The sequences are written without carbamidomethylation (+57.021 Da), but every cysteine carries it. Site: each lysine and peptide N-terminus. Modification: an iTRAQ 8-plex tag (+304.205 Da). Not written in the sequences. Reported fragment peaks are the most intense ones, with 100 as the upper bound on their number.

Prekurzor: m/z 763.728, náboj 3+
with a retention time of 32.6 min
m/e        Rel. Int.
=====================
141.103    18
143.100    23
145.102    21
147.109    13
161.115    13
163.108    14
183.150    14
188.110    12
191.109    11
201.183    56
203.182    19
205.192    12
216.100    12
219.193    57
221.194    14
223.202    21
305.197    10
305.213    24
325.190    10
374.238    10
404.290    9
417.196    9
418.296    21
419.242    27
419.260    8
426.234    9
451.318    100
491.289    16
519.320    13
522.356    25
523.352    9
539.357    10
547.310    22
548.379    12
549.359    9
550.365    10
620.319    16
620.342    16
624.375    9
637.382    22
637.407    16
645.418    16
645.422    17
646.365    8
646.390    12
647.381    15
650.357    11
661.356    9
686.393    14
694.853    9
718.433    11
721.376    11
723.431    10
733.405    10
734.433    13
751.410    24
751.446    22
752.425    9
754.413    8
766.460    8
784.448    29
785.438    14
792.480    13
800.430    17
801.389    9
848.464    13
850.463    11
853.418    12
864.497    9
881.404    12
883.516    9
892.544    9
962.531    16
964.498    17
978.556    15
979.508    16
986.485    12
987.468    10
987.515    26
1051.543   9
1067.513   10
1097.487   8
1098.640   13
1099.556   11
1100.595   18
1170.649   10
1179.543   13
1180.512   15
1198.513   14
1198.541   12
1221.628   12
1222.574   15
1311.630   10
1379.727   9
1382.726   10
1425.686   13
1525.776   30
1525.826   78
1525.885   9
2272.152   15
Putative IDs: {"WETCSETININWK": 0.99}
Mods: only the fixed ones; Molecular formula: C88[13C]14H157N25[15N]2O30S; Calculated monoisotopic mass: 2288.1721 Da; Matched intensity: 19%; Bonds covered: 11 of 12; Protein match: Carboxypeptidase (Ahy_B01g055160, A0A445AVB5); Protein positions: 341-353; Protein's organism: Arachis hypogaea; Measured neutral mass: 2288.162 Da
Peak annotations:
ion	m/z
y1	451.318
cleaved tag	305.213
y3	751.446
b1	491.289
y2	637.407
b2	620.342
b7-H2O	1180.512
y5	978.556
b9	1425.686
a4	853.418
b7	1198.541
b4	881.404
b3	721.376
b8	1311.630
b6	1097.487

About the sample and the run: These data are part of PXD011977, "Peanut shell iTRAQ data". The sample under study is from Arachis hypogaea. The proteins were cleaved with trypsin. Instrument = TripleTOF 5600.